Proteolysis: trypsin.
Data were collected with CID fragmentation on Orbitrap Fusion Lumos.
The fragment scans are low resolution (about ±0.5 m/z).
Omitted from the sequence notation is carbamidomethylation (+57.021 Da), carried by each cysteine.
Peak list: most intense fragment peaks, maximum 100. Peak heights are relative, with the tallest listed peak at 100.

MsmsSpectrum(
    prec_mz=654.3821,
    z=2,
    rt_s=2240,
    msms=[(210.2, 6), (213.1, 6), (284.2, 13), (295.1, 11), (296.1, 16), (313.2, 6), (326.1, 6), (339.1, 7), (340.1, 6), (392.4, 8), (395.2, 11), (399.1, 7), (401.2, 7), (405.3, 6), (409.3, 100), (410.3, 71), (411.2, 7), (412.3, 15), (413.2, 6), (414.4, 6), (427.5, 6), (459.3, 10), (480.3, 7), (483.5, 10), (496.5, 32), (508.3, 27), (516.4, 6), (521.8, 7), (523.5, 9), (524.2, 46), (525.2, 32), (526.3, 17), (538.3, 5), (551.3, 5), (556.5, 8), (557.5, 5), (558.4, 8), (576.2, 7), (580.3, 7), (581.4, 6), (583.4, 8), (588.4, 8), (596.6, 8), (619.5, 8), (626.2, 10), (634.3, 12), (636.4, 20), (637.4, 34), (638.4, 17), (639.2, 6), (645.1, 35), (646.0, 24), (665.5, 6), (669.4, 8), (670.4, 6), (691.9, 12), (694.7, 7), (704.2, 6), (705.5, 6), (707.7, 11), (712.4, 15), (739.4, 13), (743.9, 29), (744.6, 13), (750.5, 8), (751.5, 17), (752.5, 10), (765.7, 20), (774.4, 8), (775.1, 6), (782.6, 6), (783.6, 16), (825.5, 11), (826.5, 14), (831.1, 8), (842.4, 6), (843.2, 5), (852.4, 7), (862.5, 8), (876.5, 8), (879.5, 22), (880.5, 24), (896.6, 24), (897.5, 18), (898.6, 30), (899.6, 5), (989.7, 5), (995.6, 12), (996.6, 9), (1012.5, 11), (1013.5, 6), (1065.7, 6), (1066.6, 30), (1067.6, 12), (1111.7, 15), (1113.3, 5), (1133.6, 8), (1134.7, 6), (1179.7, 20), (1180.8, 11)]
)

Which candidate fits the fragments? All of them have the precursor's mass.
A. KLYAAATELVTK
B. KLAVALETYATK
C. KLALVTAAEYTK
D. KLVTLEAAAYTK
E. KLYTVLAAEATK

Choose B, KLAVALETYATK.

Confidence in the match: firm, 99%
Identified fragments:
ion	m/z
precursor-H2O²⁺	645.1
y10	1066.6
y8	896.6
y8-NH3	879.5
y11	1179.7
y8 13C	897.5
b3-NH3	296.1
b4	412.3
y6	712.4
b8	826.5
y10 13C	1067.6
y9	995.6
b4-NH3	395.2
y7	825.5
y11 13C	1180.8
b5	483.5
y9 13C	996.6
b6	596.6
y5	583.4
b3	313.2
b9	989.7